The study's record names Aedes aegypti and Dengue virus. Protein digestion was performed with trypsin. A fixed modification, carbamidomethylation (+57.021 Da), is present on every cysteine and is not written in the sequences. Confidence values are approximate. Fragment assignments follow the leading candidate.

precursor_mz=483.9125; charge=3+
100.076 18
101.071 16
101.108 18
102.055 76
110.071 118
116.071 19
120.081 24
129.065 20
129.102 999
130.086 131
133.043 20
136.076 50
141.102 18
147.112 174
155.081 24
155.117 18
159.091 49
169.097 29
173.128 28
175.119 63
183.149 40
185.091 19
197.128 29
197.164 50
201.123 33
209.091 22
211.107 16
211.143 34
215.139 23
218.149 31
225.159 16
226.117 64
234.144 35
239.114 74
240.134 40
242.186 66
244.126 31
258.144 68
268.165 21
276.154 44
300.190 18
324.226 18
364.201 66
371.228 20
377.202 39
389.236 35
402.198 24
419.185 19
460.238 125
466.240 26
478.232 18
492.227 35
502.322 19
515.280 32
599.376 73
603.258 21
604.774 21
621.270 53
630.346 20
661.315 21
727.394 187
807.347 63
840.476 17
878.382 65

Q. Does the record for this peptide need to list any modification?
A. Negative.

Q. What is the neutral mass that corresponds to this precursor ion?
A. 1448.716 Da, found by subtracting 1.00728 from the m/z and multiplying the difference by 3.

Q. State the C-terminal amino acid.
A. Lysine, written K.

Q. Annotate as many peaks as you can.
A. 147.112 (y(1) +K), 276.154 (y(2) +E), 377.202 (y(3) +T), 492.227 (y(4) +D), 621.270 (y(5) +E), 807.347 (y(6) +W), 878.382 (y(7) +A), 604.774 (y(10)^2 +SDK), 661.315 (y(11)^2 +I), 242.186 (b(2) +KI), 129.102 (y(1)-18), 130.086 (y(1)-17), 258.144 (y(2)-18), 603.258 (y(5)-18), 225.159 (b(2)-17), 101.108 (a(1)), 478.232 (p-17^3), 402.198 (internal-SDKA), 102.055 (E immonium), 159.091 (W immonium)

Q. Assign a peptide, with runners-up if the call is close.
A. KISDKAWEDTEK - 0.99

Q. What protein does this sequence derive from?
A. Ferritin (LCH, Q6Y8E8, Aedes aegypti), residues 79 to 90; it is shared, with other genes numbering 1.